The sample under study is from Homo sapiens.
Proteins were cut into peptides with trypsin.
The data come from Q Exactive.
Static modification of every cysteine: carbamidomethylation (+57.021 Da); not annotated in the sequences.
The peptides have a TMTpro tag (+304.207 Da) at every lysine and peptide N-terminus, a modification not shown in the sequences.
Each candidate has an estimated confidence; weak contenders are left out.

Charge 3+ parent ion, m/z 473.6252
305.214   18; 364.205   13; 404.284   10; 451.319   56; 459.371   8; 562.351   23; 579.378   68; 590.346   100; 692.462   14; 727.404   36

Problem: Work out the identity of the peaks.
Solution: y1 at 451.319 | y2 at 579.378 | y3 at 692.462 | b4 at 727.404 | b4^2 at 364.205 | y2-NH3 at 562.351 | intact tag at 305.214

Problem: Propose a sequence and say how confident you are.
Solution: HGDIIQK
Assignment confidence: very likely

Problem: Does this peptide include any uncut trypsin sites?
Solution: None.

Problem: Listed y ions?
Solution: y1, y2 and y3.

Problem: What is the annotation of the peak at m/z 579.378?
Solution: The identity of the m/z 579.378 peak is y2: the last 2 residues (QK), charge 1+.